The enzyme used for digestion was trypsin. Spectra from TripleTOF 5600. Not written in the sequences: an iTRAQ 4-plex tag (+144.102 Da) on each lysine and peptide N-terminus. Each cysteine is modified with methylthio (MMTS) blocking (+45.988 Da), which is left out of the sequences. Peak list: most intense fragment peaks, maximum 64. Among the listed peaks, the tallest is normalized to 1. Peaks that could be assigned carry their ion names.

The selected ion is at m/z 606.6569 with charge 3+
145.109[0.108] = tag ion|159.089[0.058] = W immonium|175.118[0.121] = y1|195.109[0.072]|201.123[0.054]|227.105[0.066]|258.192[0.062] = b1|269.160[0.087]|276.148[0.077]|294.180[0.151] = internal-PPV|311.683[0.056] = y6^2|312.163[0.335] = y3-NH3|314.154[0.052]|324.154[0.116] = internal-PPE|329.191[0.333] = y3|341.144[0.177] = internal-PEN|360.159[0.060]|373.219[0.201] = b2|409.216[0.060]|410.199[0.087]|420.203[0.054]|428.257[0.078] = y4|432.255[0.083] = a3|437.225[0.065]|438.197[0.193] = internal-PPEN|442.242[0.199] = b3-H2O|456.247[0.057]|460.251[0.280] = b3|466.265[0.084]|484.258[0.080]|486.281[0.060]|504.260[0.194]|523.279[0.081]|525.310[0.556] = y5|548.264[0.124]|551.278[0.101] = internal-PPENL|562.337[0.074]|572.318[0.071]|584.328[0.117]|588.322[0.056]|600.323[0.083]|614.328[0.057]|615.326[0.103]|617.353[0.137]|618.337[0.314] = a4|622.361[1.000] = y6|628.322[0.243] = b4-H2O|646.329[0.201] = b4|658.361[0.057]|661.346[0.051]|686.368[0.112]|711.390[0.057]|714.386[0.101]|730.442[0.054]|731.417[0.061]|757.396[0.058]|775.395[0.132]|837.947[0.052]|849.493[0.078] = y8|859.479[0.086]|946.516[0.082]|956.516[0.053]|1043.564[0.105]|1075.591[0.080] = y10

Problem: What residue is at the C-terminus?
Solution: Arginine (R)

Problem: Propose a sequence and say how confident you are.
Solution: LDSWPPENLPPVPGR
How sure: 99%